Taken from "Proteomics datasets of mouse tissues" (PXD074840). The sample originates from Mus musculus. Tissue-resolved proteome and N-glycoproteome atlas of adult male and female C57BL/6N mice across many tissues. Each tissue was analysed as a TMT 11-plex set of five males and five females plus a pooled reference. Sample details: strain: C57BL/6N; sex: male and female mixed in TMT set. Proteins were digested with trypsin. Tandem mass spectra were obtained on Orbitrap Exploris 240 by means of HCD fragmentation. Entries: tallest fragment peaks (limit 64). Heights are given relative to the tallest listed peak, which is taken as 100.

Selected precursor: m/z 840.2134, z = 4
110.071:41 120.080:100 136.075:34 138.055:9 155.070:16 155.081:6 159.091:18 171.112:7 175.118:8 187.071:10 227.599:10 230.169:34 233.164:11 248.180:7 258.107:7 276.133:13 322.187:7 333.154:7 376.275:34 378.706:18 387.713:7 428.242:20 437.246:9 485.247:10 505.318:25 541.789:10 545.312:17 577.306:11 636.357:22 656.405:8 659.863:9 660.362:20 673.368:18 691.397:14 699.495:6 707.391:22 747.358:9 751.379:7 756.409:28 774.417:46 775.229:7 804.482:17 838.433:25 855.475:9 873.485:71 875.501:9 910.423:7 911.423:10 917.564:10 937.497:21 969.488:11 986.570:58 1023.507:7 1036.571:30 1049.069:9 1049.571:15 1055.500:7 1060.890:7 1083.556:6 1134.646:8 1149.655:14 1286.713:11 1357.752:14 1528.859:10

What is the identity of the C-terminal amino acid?
Lysine, written K.

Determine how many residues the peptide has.
It has 28 residues.

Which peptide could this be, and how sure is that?
(tmt)-LSDQTVLFQGAGEAALGIAHLVVMAMEK(tmt) (prob. 0.99)

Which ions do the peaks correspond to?
- 110.071: imm. H
- 120.080: imm. F
- 171.112: internal LG
- 187.071: internal GE
- 230.169: cleaved tag
- 258.107: internal AGE
- 276.133: internal FQ
- 322.187: internal IAH
- 333.154: internal FQG
- 376.275: y1
- 505.318: y2
- 545.312: b3
- 636.357: y3
- 673.368: b4
- 707.391: y4
- 756.409: b5-H2O
- 774.417: b5
- 838.433: y5
- 855.475: b6-H2O
- 873.485: b6
- 937.497: y6
- 986.570: b7
- 1036.571: y7
- 1049.069: y19^2
- 1049.571: y19^2+i
- 1149.655: y8
- 1286.713: y9
- 1357.752: y10

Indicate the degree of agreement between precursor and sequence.
The calculated m/z equals 840.2133; accordingly, the error equals +0.1 ppm.

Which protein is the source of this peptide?
NADP-dependent malic enzyme (Me1, P06801), residues 292 to 319.

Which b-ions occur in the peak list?
b3, b4, b5, b6 and b7.

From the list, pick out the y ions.
y1, y2, y3, y4, y5, y6, y7, y8, y9, y10 and y19.